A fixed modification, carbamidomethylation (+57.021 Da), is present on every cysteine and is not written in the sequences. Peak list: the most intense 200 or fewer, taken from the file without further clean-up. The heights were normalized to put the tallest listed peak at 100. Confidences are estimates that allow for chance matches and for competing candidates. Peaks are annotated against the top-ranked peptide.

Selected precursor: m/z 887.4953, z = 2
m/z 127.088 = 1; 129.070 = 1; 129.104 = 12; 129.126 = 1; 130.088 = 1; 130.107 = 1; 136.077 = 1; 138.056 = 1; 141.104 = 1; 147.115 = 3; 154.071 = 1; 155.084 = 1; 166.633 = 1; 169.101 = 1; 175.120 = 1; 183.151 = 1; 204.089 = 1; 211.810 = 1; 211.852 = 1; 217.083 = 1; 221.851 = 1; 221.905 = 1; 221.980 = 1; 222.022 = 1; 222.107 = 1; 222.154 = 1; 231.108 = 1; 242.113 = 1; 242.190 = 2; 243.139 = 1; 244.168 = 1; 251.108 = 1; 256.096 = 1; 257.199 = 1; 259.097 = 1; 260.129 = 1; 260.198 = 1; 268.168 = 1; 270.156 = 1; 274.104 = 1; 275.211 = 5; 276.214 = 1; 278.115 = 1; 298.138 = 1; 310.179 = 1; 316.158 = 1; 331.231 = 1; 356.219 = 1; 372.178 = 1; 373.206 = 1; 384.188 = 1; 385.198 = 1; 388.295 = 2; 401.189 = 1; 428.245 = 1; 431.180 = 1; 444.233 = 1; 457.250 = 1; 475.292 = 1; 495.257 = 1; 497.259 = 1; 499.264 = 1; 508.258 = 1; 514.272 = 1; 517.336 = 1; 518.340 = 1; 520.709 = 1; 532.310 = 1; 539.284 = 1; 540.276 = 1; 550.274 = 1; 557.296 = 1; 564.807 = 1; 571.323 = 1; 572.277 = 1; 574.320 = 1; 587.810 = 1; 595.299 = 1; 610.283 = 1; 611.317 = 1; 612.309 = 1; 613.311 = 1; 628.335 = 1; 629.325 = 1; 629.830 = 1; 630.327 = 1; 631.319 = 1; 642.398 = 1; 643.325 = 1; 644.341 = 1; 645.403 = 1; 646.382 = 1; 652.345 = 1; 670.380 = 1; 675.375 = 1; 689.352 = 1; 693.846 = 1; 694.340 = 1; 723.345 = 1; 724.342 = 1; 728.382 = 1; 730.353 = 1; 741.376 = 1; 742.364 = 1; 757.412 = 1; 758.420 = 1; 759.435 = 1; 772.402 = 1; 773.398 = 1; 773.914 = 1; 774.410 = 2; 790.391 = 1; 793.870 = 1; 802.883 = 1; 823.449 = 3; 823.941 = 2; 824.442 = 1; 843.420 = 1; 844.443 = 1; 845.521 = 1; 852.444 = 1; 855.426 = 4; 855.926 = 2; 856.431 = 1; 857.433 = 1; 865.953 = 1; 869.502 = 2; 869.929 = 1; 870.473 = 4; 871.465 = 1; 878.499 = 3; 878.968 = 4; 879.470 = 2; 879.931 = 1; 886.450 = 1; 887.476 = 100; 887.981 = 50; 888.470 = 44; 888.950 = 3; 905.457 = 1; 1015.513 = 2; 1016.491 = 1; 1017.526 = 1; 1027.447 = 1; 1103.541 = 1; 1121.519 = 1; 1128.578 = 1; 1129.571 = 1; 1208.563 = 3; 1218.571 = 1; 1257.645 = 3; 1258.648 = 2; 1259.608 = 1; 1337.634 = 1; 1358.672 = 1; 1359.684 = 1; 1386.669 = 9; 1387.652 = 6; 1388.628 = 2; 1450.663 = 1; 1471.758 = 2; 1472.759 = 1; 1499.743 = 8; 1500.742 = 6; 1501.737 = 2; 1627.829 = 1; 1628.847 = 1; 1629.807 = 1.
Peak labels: y1-H2O 129.104; y1-NH3 130.088; y1-H2O isotope 130.107; y1 147.115; b3-H2O 242.113; y2-H2O 257.199; b3 260.129; y2 275.211; y2 isotope 276.214; int(EEL) 372.178; b4 373.206; y3 388.295; b9++ 508.258; y4 517.336; y4 isotope 518.340; b10++ 564.807; b11++ 629.325; b11++ isotope 629.830; b11++ 2nd isotope 630.327; b6 642.398; y5 646.382; b12++ 693.846; b13-H2O++ 741.376; b7 757.412; b7 isotope 758.420; y7-NH3 871.465; precursor-H2O++ 878.499; precursor-NH3++ 878.968; precursor-NH3++ isotope 879.470; b9 1015.513; y8 1017.526; b10 1128.578; b11 1257.645; b11 isotope 1258.648; b12 1386.669; b13 1499.743; b13 isotope 1500.742; b13 2nd isotope 1501.737; b14 1627.829
Peptide call: ASTLLRDEELEEIKK (almost certain, 99%)
Modified residues: none; Molecular formula: C76H132N20O28; Monoisotopic mass: 1772.9520 Da; Explained intensity: 21%; Bonds covered: 10 of 14; Protein: Calcineurin B homologous protein 1 (CHP1, Q99653); Species: Homo sapiens

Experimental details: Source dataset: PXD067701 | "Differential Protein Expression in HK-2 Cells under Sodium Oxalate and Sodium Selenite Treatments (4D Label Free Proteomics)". The sample derives from Homo sapiens. Sample details: strain: HK-2; material: cells. The proteins underwent trypsin digestion. The fragmentation method was HCD, and the measurements were made on Q Exactive.